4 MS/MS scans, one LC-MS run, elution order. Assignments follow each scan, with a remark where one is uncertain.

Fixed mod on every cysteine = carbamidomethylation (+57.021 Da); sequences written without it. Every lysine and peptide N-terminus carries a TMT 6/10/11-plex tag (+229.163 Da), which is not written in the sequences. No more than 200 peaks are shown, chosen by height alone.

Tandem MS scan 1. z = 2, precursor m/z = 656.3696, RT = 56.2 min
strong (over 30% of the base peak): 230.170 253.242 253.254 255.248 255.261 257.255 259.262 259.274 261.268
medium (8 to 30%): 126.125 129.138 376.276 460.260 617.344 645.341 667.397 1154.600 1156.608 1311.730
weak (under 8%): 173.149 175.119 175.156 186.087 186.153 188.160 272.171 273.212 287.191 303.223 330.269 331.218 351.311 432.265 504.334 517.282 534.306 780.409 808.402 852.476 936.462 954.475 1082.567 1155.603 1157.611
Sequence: TEGQYQK 0.90
Error: +0.8 ppm
Matched intensity: 29%
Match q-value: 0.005
Fragment annotation:
376.276,y1
504.334,y2
667.397,y3
852.476,y5
331.218,b1
460.260,b2
517.282,b3
645.341,b4
808.402,b5
936.462,b6
303.223,a1
432.265,a2
617.344,a4
780.409,a5
1311.730,p
230.170,intact tag
126.125,tag reporter
129.138,tag reporter

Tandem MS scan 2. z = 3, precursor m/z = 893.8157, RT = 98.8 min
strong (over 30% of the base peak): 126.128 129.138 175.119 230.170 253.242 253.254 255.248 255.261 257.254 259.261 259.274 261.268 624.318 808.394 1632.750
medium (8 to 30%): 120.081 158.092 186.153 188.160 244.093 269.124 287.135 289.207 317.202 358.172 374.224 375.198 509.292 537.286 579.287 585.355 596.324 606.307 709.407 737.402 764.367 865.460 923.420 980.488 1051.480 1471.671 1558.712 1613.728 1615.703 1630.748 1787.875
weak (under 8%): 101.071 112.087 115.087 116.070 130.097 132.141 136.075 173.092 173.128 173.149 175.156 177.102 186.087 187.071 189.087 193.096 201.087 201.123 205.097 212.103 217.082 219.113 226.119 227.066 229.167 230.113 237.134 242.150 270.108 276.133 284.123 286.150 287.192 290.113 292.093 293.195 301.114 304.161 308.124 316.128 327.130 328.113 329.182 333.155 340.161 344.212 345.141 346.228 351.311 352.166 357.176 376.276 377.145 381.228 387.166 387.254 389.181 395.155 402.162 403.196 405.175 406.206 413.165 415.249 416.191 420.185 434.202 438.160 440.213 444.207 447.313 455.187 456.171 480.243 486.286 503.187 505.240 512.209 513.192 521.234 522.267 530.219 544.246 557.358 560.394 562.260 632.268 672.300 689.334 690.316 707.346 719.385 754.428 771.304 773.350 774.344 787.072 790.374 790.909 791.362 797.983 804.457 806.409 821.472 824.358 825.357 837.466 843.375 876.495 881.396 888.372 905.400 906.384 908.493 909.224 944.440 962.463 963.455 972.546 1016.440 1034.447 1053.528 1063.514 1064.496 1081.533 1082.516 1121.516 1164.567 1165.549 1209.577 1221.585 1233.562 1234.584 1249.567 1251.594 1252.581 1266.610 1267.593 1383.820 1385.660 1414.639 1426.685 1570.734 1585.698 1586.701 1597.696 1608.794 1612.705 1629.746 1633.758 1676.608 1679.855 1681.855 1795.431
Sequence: GGAAVPRPGMGGGEGQVPADELAK 0.60
Fragment annotation:
376.276,y1
447.313,y2
560.394,y3
804.457,y5
972.546,y7
287.192,b1
344.212,b2
415.249,b3
486.286,b4
585.355,b5
1608.794,b16
821.472,b7-NH3
387.254,a3
557.358,a5
101.071,imm. Q
112.087,imm. R-NH3
230.170,intact tag
126.128,tag reporter
129.138,tag reporter
Likely also present: SGYSLQDTQGFAER (2+, m/z 894.44): y1 175.119, y2 304.161, b2 374.224, y3 375.198, y4 522.267, b3 537.286, y5 579.287, b4 624.318, y6 707.346, b5 737.402, y7 808.394, b6 865.460, y8 923.420, b7 980.488, y9 1051.480, b8 1081.533, y10 1164.567, y11 1251.594, b10 1266.610, y13 1471.671

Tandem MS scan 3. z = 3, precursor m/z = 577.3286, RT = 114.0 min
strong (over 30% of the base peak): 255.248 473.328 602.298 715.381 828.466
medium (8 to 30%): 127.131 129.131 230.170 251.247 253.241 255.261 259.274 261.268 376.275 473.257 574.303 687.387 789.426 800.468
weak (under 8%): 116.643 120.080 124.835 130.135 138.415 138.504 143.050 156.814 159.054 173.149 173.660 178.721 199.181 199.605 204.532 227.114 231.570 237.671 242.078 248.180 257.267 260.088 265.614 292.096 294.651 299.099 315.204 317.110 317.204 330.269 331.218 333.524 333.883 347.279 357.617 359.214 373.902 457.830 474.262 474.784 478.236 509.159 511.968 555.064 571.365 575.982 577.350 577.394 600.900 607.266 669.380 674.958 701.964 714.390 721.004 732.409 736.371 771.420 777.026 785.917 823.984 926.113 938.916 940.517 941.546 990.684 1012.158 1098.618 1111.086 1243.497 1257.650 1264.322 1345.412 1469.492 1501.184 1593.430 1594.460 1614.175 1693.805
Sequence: EGGELLLGGSDPK 0.99
Error: -1.4 ppm
Matched intensity: 65%
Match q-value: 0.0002
Fragment annotation:
376.275,y1
473.328,y2
732.409,y5
789.426,y6
359.214,b1
473.257,b3
602.298,b4
715.381,b5
828.466,b6
941.546,b7
1257.650,b11
714.390,y5-H2O
771.420,y6-H2O
331.218,a1
574.303,a4
687.387,a5
800.468,a6
242.078,int. GSD-H2O
260.088,int. GSD
317.110,int. GGSD
230.170,intact tag
127.131,tag reporter
129.131,tag reporter
130.135,tag reporter
474.262,b3 13C

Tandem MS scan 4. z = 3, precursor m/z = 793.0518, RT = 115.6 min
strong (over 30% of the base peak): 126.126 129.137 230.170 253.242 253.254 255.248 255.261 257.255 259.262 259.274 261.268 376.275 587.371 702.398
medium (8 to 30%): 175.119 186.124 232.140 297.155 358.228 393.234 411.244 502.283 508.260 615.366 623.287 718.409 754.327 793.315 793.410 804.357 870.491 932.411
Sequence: QSGISPAQIGDICCGTVGDGR 0.90
Error: -1.2 ppm
Matched intensity: 39%
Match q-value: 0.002
Fragment annotation:
175.119,y1
232.140,y2
754.327,y14 2+
358.228,b1
502.283,b3
615.366,b4
702.398,b5
870.491,b7
587.371,a4
230.170,intact tag
126.126,tag reporter
129.137,tag reporter

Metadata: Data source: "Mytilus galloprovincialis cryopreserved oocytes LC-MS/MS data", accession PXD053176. Taxonomy: Mytilus galloprovincialis. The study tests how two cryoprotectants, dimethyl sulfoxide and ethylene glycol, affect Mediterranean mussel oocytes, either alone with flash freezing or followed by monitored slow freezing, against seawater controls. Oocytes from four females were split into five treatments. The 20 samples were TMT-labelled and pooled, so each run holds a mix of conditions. Recorded for this sample: material: oocytes; multiplexed conditions: seawater control, DMSO 1.5 M, ethylene glycol 1.5 M, each cryoprotectant with flash freezing or monitored slow freezing; fraction: 3. The sample was digested using trypsin. MS instrument: LTQ Orbitrap Elite.